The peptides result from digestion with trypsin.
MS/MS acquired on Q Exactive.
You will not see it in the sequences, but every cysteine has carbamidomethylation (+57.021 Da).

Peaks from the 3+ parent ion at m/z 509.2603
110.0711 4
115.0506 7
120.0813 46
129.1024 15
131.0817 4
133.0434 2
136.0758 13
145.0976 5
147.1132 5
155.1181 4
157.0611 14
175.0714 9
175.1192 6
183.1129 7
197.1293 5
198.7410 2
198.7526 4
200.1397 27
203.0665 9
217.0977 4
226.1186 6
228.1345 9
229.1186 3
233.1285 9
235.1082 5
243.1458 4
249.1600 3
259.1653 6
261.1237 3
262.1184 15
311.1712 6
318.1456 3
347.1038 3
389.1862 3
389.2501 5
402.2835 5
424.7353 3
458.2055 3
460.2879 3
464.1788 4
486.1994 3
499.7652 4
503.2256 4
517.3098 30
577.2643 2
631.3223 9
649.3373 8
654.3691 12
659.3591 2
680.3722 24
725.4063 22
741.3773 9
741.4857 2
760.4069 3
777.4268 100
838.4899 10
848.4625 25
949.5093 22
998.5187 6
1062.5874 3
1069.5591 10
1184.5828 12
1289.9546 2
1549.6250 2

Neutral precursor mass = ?
1524.759 Da, i.e. (m/z − 1.00728) × 3.

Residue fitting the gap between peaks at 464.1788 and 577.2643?
Gap 113.0855: leucine or isoleucine (L/I), residue mass 113.0841.

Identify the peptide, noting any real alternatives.
1. SDFNLTAPYGANKK, 0.99

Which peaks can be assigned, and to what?
y1 +K (147.1132), y3 +NK (389.2501), y4 +A (460.2879), y5 +G (517.3098), y6 +Y (680.3722), y7 +P (777.4268), y8 +A (848.4625), y8^2+ (424.7353), y9 +T (949.5093), y10 +L (1062.5874), b2 +SD (203.0665), b4 +FN (464.1788), b5 +L (577.2643), y1-H2O (129.1024), y7-NH3 (760.4069), a2 (175.0714), int(PY-CO) (233.1285), int(NK) (243.1458), int(PY) (261.1237), int(FN) (262.1184), int(PYG) (318.1456), int(PYGAN) (503.2256), int(PYGANK) (631.3223), immonium F (120.0813), immonium Y (136.0758)
Probably mixed in: NLLDACIAHDVKR, 3+, precursor 508.94. Ions: y1 (175.1192), b2 (228.1345), y3 (402.2835), y5 (654.3691), y6 (725.4063), y7 (838.4899), y8 (998.5187), y9 (1069.5591), y10 (1184.5828)